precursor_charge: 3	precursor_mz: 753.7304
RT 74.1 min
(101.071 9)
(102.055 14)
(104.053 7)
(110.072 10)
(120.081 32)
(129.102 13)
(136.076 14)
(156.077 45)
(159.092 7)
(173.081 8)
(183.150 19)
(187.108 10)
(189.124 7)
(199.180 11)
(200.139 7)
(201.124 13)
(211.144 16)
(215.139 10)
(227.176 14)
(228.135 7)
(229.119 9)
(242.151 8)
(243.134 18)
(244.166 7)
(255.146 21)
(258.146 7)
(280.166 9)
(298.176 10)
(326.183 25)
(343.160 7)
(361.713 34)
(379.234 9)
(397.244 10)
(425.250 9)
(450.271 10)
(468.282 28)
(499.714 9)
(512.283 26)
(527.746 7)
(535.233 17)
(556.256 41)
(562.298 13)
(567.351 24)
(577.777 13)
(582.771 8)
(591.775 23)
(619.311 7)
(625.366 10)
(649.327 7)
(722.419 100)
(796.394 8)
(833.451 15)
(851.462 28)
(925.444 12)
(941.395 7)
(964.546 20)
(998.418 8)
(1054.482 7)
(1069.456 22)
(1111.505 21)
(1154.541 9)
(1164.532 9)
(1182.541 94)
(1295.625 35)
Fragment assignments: y7 (722.42); b11 (1182.54); y1 (156.08); b10^2 (556.26); b12 (1295.63); y7^2 (361.71); imm F (120.08); y8 (851.46); internal PLSVA (468.28); y5 (512.28); y3 (326.18); internal PLSVAV (567.35); b11^2 (591.78); b10 (1111.51); y2 (255.15); y9 (964.55); a2 (183.15); internal LE (243.13); b2 (211.14); y8-18 (833.45); internal LL (227.18); imm E (102.06); internal LS (201.12); b5 (562.30); b8 (925.44); internal LL-28 (199.18); imm H (110.07); y6 (625.37); internal LE-28 (215.14); internal VS (187.11); internal PLSV (397.24); a3 (298.18); a11 (1154.54); b11-18 (1164.53); y4 (425.25); b11-18^2 (582.77); internal GAL (242.15); b7 (796.39); internal SVA (258.15); b9 (1054.48); b9^2 (527.75); b6 (649.33)
Proposed peptide: LPDHVSFEEGALLEPLSVAVH
Match probability: 0.99
Modifications: none
Monoisotopic mass: 2258.1583 Da
Error: +4.9 ppm
Intensity explained: 81%
Bond coverage: 17 of 20
Neutral mass: 2258.169 Da
Order taken from the database: L1-P2, D3-V5

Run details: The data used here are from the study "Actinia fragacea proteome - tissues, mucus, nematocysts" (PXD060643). Taxon: Actinia fragacea. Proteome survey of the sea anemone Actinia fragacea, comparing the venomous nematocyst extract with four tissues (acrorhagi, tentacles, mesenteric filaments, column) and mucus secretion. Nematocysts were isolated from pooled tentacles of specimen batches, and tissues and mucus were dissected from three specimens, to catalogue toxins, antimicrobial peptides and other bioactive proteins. The sample: extract: SDT buffer protein extract, trypsin digest. The peptides result from digestion with trypsin. For these measurements the instrument was Q Exactive HF and fragmentation was done by HCD.